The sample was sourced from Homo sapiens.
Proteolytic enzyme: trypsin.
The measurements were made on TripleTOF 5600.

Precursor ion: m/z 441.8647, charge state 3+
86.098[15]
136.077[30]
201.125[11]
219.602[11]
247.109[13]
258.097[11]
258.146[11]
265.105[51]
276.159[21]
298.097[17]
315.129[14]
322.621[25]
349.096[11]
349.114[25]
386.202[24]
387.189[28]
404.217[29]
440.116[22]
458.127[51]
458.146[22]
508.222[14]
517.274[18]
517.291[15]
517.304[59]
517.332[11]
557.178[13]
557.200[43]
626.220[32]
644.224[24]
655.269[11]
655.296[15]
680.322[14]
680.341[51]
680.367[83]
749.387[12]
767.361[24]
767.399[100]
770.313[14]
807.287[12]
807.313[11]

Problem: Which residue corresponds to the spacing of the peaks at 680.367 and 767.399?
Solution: The distance between the peaks is 87.032, which fits the residue mass of serine (S), 87.032.

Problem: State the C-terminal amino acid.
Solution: Lysine, symbol K.

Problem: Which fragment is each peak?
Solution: 276.159 y2 +EK, 404.217 y3 +Q, 517.304 y4 +L, 680.367 y5 +Y, 767.399 y6 +S, 298.097 b2 +HC[Carbamidomethyl], 458.127 b3 +C[Carbamidomethyl], 557.200 b4 +V, 644.224 b5 +S, 322.621 b5 2+, 807.287 b6 +Y, 258.146 y2-H2O, 386.202 y3-H2O, 387.189 y3-NH3, 749.387 y6-H2O, 440.116 b3-H2O, 626.220 b5-H2O, 86.098 imm. L/I, 136.077 imm. Y

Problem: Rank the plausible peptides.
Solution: HC[Carbamidomethyl]C[Carbamidomethyl]VSYLQEK
How sure: high, 99%

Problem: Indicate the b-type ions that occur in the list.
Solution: b2, b3, b4, b5 and b6.